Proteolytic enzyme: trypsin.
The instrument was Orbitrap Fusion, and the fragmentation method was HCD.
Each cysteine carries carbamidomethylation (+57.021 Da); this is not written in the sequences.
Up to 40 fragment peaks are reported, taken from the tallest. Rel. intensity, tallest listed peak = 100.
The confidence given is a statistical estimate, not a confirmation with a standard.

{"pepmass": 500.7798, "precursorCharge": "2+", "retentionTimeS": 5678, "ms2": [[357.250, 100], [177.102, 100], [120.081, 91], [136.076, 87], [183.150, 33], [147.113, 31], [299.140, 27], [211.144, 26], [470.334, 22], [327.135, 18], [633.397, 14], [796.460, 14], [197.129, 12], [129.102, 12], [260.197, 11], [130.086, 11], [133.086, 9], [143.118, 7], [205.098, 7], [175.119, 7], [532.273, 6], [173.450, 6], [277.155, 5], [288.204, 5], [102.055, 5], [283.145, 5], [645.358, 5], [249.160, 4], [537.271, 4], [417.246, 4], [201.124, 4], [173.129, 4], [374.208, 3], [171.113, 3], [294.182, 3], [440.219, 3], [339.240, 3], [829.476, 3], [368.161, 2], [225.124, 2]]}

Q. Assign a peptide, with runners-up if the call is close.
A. {"GFYYLPIK": "99%"}

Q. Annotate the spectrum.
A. Imm-F at 120.08 | y1-H2O at 129.10 | y1-NH3 at 130.09 | Imm-Y at 136.08 | y1 at 147.11 | a2 at 177.10 | internal-LP-CO at 183.15 | b2 at 205.10 | internal-LP at 211.14 | internal-YL-CO at 249.16 | y2 at 260.20 | internal-YL at 277.16 | internal-YY-CO at 299.14 | internal-YY at 327.14 | y3-H2O at 339.24 | y3 at 357.25 | b3 at 368.16 | internal-YLP at 374.21 | internal-YYL at 440.22 | y4 at 470.33 | internal-YYLP at 537.27 | y5 at 633.40 | y6 at 796.46

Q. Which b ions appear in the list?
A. b2 and b3.

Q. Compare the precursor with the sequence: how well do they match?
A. By calculation the m/z is 500.7788, which means an error of +2.1 ppm.